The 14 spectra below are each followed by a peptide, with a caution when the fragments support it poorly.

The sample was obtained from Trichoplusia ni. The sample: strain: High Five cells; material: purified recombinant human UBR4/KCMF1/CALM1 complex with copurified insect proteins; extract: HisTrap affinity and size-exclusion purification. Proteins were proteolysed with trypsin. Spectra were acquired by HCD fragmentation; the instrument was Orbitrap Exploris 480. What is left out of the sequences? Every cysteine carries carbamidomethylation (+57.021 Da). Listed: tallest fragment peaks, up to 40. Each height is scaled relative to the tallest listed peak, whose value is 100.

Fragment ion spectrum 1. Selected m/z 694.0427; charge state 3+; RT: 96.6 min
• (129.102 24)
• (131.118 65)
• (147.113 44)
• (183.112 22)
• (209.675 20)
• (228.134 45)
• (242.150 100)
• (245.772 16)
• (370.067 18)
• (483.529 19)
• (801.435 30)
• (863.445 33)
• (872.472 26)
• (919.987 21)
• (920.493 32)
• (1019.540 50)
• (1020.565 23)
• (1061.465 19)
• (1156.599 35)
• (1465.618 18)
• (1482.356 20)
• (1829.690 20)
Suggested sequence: LQINLDVQHFAPEEISVK
Chance of being right: 90%
Not ruled out: none in contention
Elemental formula: C94H150N24O29
Intensity explained: 63%
Bonds covered: 7 of 17
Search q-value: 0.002
Protein: Protein lethal(2)essential for life-like (LOC113498138, A0A7E5VZU2)
Protein positions: 71-88
Observed mass: 2079.106 Da
What each peak is: 147.11 is y1, 801.44 is y7, 872.47 is y8, 1019.54 is y9, 1156.60 is y10, 863.45 is y15^2+, 919.99 is y16^2+, 242.15 is b2, 129.10 is y1-18, 228.13 is internal-IN, 920.49 is y16^2+ iso1

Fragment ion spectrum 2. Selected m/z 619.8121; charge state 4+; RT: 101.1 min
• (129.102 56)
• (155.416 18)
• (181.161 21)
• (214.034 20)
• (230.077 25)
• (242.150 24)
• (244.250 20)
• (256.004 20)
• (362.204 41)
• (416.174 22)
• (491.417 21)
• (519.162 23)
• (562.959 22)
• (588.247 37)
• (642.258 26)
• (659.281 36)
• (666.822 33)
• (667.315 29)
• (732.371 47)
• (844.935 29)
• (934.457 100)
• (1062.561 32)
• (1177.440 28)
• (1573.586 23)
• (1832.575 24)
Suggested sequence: NDMNLAIQLLQCKPDNFVSQK
Chance of being right: 90%
Not ruled out: none in contention
Elemental formula: C106H174N30O34S2
Intensity explained: 63%
Bonds covered: 7 of 20
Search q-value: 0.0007
Protein: Bromodomain-containing protein DDB_G0270170-like isoform X1 (LOC113495553, A0A7E5VPM1)
Protein positions: 132-152
Observed mass: 2475.219 Da
What each peak is: 362.20 is y3, 934.46 is y8, 1062.56 is y9, 732.37 is y12^2+, 230.08 is b2, 588.25 is b5, 659.28 is b6, 129.10 is y1-18, 666.82 is y11-18^2+, 667.32 is y11-17^2+, 642.26 is b6-17, 242.15 is internal-IQ

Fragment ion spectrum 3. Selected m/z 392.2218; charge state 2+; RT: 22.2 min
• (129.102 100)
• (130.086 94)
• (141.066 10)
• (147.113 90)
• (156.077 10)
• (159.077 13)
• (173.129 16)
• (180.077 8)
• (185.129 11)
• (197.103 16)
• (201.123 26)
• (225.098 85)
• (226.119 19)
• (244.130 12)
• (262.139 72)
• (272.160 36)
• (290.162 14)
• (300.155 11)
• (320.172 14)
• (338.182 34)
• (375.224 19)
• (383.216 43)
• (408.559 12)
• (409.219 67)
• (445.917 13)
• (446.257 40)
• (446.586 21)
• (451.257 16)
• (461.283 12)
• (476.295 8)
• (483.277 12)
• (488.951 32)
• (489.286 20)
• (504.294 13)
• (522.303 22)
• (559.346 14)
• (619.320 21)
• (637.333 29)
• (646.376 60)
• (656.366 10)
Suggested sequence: HSIALDK
Chance of being right: 98%
Not ruled out: none in contention
Elemental formula: C34H58N10O11
Intensity explained: 80%
Bonds covered: 6 of 6
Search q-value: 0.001
Observed mass: 782.429 Da
What each peak is: 147.11 is y1, 262.14 is y2, 375.22 is y3, 446.26 is y4, 559.35 is y5, 646.38 is y6, 225.10 is b2, 338.18 is b3, 409.22 is b4, 522.30 is b5, 637.33 is b6, 129.10 is y1-18, 130.09 is y1-17, 244.13 is y2-18, 320.17 is b3-18, 504.29 is b5-18, 619.32 is b6-18, 197.10 is a2, 383.22 is parent-18^2+, 173.13 is internal-SI-28, 185.13 is internal-IA, 201.12 is internal-SI, 272.16 is internal-SIA, 300.16 is internal-ALD

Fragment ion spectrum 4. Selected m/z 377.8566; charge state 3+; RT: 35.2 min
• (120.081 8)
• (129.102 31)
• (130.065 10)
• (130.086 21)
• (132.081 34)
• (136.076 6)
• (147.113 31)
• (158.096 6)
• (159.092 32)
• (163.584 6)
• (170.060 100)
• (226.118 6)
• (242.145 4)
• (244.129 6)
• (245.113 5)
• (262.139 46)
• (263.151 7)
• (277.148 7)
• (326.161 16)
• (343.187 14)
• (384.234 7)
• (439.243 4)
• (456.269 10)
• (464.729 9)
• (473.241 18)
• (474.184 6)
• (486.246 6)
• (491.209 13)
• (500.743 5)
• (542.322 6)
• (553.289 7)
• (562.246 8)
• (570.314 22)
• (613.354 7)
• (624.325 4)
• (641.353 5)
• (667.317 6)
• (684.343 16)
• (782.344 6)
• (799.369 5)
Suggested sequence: WRLNANDDK
Chance of being right: 99%
Not ruled out: none in contention
Elemental formula: C48H74N16O16
Intensity explained: 60%
Bonds covered: 7 of 8
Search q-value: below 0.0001
Protein: Coatomer subunit delta (LOC113505136, A0A7E5WRU4)
Protein positions: 358-366
Observed mass: 1130.548 Da
What each peak is: 147.11 is y1, 262.14 is y2, 491.21 is y4, 562.25 is y5, 473.24 is y8^2+, 343.19 is b2, 456.27 is b3, 570.31 is b4, 641.35 is b5, 129.10 is y1-18, 130.09 is y1-17, 244.13 is y2-18, 245.11 is y2-17, 474.18 is y4-17, 464.73 is y8-17^2+, 326.16 is b2-17, 163.58 is b2-17^2+, 439.24 is b3-17, 553.29 is b4-17, 277.15 is b4-17^2+, 624.33 is b5-17, 542.32 is a4, 613.35 is a5, 384.23 is internal-RLN, 159.09 is imm(W)

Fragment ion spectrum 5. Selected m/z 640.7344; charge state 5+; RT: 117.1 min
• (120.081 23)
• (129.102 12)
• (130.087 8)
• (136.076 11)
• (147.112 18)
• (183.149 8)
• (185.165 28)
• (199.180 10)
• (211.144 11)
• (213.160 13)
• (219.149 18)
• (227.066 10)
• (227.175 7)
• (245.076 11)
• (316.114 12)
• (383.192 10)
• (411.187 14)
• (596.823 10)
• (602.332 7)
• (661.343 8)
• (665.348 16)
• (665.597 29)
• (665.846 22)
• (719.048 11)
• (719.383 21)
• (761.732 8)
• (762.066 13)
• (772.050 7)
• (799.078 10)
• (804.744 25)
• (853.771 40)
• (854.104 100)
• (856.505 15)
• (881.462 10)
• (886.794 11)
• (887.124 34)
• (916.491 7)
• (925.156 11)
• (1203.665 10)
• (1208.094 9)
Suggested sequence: EDALIVFEQHIRNLEAEYLQEREQVK
Chance of being right: 90%
Not ruled out: none in contention
Elemental formula: C141H223N39O46
Intensity explained: 62%
Bonds covered: 11 of 25
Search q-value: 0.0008
Protein: Pre-mRNA-processing factor 40 homolog A isoform X1 (LOC113497376, A0A7E5VX70)
Protein positions: 446-471
Observed mass: 3198.636 Da
What each peak is: 147.11 is y1, 916.49 is y7, 596.82 is y9^2+, 661.34 is y10^2+, 719.05 is y17^3+, 761.73 is y18^3+, 853.77 is y20^3+, 886.79 is y21^3+, 245.08 is b2, 316.11 is b3, 762.07 is b19^3+, 804.74 is b20^3+, 129.10 is y1-18, 130.09 is y1-17, 227.07 is b2-18, 411.19 is b4-18, 120.08 is imm(F), 136.08 is imm(Y), 719.38 is y17^3+ iso1, 854.10 is y20^3+ iso1, 887.12 is y21^3+ iso1

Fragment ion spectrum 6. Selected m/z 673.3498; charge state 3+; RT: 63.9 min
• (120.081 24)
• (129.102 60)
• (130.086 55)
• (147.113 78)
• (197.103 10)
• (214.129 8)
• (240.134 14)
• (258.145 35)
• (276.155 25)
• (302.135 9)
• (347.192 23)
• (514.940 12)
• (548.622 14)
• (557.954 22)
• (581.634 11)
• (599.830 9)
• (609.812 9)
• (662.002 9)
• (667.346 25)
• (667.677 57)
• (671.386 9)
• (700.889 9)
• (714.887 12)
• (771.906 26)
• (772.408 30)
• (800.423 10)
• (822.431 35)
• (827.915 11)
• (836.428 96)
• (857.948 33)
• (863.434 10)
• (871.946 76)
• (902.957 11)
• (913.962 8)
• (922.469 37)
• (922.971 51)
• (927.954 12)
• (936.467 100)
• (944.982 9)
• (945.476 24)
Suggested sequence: GRLSKEEIERMVNEAEK
Chance of being right: 99%
Not ruled out: none in contention
Elemental formula: C83H144N26O30S
Intensity explained: 71%
Bonds covered: 9 of 16
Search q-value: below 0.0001
Observed mass: 2017.028 Da
What each peak is: 147.11 is y1, 276.16 is y2, 347.19 is y3, 609.81 is y10^2+, 902.96 is y15^2+, 214.13 is b2, 671.39 is b6, 800.42 is b7, 599.83 is b10^2+, 714.89 is b12^2+, 771.91 is b13^2+, 836.43 is b14^2+, 871.95 is b15^2+, 936.47 is b16^2+, 129.10 is y1-18, 130.09 is y1-17, 258.15 is y2-18, 197.10 is b2-17, 827.92 is b14-17^2+, 863.43 is b15-17^2+, 927.95 is b16-17^2+, 667.35 is parent-18^3+, 667.68 is parent-17^3+, 772.41 is b13^2+ iso1

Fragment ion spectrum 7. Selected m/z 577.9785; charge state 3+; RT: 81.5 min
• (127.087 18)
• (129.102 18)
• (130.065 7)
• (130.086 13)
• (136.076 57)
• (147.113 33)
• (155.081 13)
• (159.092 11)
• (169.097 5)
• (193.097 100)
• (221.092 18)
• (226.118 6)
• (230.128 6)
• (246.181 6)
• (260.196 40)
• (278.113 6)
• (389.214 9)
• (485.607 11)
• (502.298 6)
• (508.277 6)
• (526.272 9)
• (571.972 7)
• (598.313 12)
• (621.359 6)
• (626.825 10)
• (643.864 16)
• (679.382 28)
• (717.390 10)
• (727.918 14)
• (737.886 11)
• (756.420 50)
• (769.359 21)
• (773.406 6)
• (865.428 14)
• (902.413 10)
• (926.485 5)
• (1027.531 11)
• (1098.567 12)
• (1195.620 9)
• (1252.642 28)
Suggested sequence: GYGPATQVRWLQDIK
Chance of being right: 90%
Not ruled out: none in contention
Elemental formula: C79H122N22O22
Intensity explained: 67%
Bonds covered: 6 of 14
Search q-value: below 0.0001
Protein: Host cell factor 1-like (LOC113493003, A0A7E5VE77)
Protein positions: 561-575
Observed mass: 1730.914 Da
What each peak is: 147.11 is y1, 260.20 is y2, 643.86 is y10^2+, 679.38 is y11^2+, 485.61 is y12^3+, 756.42 is y13^2+, 221.09 is b2, 278.11 is b3, 129.10 is y1-18, 130.09 is y1-17, 193.10 is a2, 571.97 is parent-18^3+, 127.09 is internal-GP-28, 155.08 is internal-GP, 169.10 is internal-PA, 226.12 is internal-GPA, 136.08 is imm(Y), 159.09 is imm(W)

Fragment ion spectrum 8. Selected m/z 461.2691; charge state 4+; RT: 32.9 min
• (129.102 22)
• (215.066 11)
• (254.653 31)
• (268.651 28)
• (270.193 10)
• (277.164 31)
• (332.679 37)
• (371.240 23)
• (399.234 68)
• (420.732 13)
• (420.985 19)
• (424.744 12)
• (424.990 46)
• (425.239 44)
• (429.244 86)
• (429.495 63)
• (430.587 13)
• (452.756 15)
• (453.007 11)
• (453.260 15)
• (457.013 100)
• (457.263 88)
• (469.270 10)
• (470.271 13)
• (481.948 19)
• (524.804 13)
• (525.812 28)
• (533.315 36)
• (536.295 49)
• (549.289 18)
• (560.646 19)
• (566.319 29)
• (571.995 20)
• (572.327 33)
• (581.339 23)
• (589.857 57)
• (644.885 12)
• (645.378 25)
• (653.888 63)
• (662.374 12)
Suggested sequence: RLEHQLHERLRLNK
Chance of being right: 90%
Not ruled out: none in contention
Elemental formula: C79H136N30O21
Intensity explained: 53%
Bonds covered: 5 of 13
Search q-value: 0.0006
Protein: Sin3 histone deacetylase corepressor complex component SDS3 isoform X1 (LOC113508796, A0A7E5X3A2)
Protein positions: 111-124
Observed mass: 1841.047 Da
What each peak is: 533.32 is y8^2+, 589.86 is y9^2+, 653.89 is y10^2+, 481.95 is y11^3+, 270.19 is b2, 399.23 is b3, 536.30 is b4, 268.65 is b4^2+, 332.68 is b5^2+, 129.10 is y1-18, 524.80 is y8-17^2+, 581.34 is y9-17^2+, 644.89 is y10-18^2+, 645.38 is y10-17^2+, 371.24 is a3, 457.01 is parent-17^4+, 457.26 is parent-17^4+ iso1

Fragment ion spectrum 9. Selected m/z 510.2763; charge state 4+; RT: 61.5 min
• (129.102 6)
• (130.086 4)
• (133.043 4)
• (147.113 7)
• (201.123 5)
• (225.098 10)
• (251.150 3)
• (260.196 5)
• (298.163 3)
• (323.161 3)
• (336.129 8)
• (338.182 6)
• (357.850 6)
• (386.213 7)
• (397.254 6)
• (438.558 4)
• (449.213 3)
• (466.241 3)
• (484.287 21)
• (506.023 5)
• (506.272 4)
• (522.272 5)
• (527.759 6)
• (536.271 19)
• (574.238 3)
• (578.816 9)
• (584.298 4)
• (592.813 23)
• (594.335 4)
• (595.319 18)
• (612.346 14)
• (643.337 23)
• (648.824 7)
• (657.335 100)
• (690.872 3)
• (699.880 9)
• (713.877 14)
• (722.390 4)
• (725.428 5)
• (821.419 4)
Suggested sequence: CERQVLREIEIQSHLK
Chance of being right: 99%
Not ruled out: none in contention
Elemental formula: C86H148N28O27S
Intensity explained: 80%
Bonds covered: 9 of 15
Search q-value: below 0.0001
Protein: Aurora kinase (LOC113499204, A0A7E5W4E2)
Protein positions: 72-87
Observed mass: 2037.076 Da
What each peak is: 147.11 is y1, 260.20 is y2, 397.25 is y3, 484.29 is y4, 612.35 is y5, 725.43 is y6, 574.24 is b4, 536.27 is b8^2+, 357.85 is b8^3+, 592.81 is b9^2+, 657.34 is b10^2+, 438.56 is b10^3+, 713.88 is b11^2+, 821.42 is b13^2+, 129.10 is y1-18, 130.09 is y1-17, 594.34 is y5-18, 595.32 is y5-17, 298.16 is y5-17^2+, 527.76 is b8-17^2+, 584.30 is b9-17^2+, 648.82 is b10-17^2+, 133.04 is a1, 506.02 is parent-17^4+, 225.10 is internal-SH, 251.15 is internal-HL, 338.18 is internal-SHL, 466.24 is internal-IQSH, 506.27 is parent-17^4+ iso1

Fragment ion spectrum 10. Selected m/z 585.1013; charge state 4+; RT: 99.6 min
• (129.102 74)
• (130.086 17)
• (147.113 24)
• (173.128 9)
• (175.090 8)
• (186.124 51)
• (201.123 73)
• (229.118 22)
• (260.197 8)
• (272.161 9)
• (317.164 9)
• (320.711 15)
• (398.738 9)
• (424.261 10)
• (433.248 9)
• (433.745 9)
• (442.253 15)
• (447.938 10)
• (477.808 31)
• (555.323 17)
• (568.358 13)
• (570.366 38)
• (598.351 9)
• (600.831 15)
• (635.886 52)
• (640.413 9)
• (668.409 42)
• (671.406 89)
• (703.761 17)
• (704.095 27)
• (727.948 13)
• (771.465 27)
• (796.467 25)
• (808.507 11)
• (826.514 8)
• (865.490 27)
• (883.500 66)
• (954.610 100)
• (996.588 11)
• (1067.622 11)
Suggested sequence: DLVRALQSLAMGKPTQRVLIK
Chance of being right: 99%
Not ruled out: none in contention
Elemental formula: C103H185N31O28S
Intensity explained: 91%
Bonds covered: 11 of 20
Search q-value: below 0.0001
Protein: Cullin-3 isoform X1 (LOC113501076, A0A7E5WCJ2)
Protein positions: 619-639
Observed mass: 2336.376 Da
What each peak is: 147.11 is y1, 260.20 is y2, 954.61 is y8, 477.81 is y8^2+, 570.37 is y10^2+, 635.89 is y11^2+, 424.26 is y11^3+, 671.41 is y12^2+, 447.94 is y12^3+, 727.95 is y13^2+, 771.47 is y14^2+, 703.76 is y19^3+, 229.12 is b2, 555.32 is b5, 668.41 is b6, 796.47 is b7, 398.74 is b7^2+, 883.50 is b8, 442.25 is b8^2+, 996.59 is b9, 1067.62 is b10, 129.10 is y1-18, 130.09 is y1-17, 865.49 is b8-18, 433.25 is b8-18^2+, 433.75 is b8-17^2+, 201.12 is a2, 640.41 is a6, 186.12 is internal-GK, 272.16 is internal-SLA, 317.16 is internal-MGK, 704.10 is y19^3+ iso1

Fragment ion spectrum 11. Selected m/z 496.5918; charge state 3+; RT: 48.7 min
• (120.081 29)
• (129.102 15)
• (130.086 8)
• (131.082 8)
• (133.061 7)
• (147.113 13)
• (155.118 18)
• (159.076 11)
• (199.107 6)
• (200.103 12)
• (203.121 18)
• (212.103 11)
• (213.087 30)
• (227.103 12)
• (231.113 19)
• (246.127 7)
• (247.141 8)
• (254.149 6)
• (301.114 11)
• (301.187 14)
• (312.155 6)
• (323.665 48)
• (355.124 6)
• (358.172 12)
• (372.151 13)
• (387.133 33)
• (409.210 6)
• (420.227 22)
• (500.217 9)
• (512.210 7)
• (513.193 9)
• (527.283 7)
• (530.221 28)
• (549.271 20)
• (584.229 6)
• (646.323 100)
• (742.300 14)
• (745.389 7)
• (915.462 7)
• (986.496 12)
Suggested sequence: VMGTLAMEKPEPGK
Chance of being right: 90%
Not ruled out: none in contention
Elemental formula: C64H110N16O20S2
Intensity explained: 15%
Bonds covered: 5 of 13
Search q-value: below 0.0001
Protein: Cleavage and polyadenylation specificity factor 73 isoform X1 (LOC113501978, A0A7E5WG57)
Protein positions: 470-483
Observed mass: 1486.754 Da
What each peak is: 147.11 is y1, 301.19 is y3, 527.28 is y5, 915.46 is y8, 986.50 is y9, 129.10 is y1-18, 130.09 is y1-17, 203.12 is a2

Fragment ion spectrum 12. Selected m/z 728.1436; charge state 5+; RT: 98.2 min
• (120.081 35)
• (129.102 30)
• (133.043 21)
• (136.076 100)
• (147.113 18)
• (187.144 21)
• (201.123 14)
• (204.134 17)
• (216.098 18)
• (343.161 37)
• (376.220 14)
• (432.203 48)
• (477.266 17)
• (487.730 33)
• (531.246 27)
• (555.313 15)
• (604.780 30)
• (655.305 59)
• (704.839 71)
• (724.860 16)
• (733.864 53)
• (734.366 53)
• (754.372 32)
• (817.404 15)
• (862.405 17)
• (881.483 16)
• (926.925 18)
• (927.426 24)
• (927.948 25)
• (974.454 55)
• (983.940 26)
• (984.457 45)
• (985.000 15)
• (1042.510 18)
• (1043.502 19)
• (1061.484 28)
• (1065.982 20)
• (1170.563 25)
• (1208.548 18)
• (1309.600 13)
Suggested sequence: FFHPEARFISFSPCENYVVTFSPTGDRGEDK
Chance of being right: 90%
Not ruled out: none in contention
Elemental formula: C165H234N42O50S
Intensity explained: 74%
Bonds covered: 12 of 30
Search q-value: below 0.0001
Protein: Eukaryotic translation initiation factor 3 subunit B (LOC113494682, A0A7E5VL21)
Protein positions: 248-278
Observed mass: 3635.682 Da
What each peak is: 147.11 is y1, 974.45 is y9, 487.73 is y9^2+, 1061.48 is y10, 531.25 is y10^2+, 1208.55 is y11, 604.78 is y11^2+, 1309.60 is y12, 655.31 is y12^2+, 704.84 is y13^2+, 754.37 is y14^2+, 432.20 is b3, 733.86 is b12^2+, 862.41 is b14^2+, 926.93 is b15^2+, 983.94 is b16^2+, 129.10 is y1-18, 724.86 is b12-18^2+, 201.12 is internal-IS, 343.16 is internal-SPTG, 120.08 is imm(F), 133.04 is imm(C(cam)), 136.08 is imm(Y), 734.37 is b12^2+ iso1, 927.43 is b15^2+ iso1

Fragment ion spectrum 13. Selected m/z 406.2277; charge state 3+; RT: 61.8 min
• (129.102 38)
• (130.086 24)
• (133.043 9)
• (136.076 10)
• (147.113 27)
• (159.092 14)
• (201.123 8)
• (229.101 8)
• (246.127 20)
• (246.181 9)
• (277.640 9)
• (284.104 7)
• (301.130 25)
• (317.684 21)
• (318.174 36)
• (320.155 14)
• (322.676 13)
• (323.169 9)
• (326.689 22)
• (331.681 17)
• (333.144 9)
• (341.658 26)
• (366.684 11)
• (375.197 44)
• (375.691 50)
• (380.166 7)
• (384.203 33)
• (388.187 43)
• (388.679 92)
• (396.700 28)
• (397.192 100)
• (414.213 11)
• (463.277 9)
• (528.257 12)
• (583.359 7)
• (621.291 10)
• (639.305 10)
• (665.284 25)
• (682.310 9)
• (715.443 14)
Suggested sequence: CLEVLERGLK
Chance of being right: 60%
Not ruled out: none in contention
Observed mass: 1215.661 Da
What each peak is: 147.11 is y1, 715.44 is y6, 129.10 is y1-18, 130.09 is y1-17, 463.28 is y8-18^2+, 133.04 is a1, 246.13 is a2

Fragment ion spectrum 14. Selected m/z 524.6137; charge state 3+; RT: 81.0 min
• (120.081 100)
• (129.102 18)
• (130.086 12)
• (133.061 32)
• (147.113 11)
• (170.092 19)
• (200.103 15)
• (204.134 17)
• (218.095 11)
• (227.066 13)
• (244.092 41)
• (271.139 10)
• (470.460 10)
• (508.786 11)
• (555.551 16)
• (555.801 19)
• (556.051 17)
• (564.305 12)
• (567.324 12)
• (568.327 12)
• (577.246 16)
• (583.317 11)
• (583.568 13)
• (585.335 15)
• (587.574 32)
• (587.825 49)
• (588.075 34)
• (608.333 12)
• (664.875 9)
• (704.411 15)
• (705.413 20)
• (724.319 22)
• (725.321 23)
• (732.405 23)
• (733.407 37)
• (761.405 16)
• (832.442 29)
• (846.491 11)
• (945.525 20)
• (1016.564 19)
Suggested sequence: DQLAQALASARNWK
Chance of being right: 99%
Not ruled out: none in contention
Elemental formula: C68H110N22O21
Intensity explained: 28%
Bonds covered: 7 of 13
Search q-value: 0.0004
Protein: [histone H3]-trimethyl-L-lysine(4) demethylase (LOC113495873, A0A7E5VQQ5)
Protein positions: 1028-1041
Observed mass: 1570.819 Da
What each peak is: 147.11 is y1, 761.41 is y6, 832.44 is y7, 945.53 is y8, 1016.56 is y9, 508.79 is y9^2+, 608.33 is y11^2+, 664.88 is y12^2+, 244.09 is b2, 129.10 is y1-18, 130.09 is y1-17, 564.31 is y10-17^2+, 227.07 is b2-17, 271.14 is internal-AQA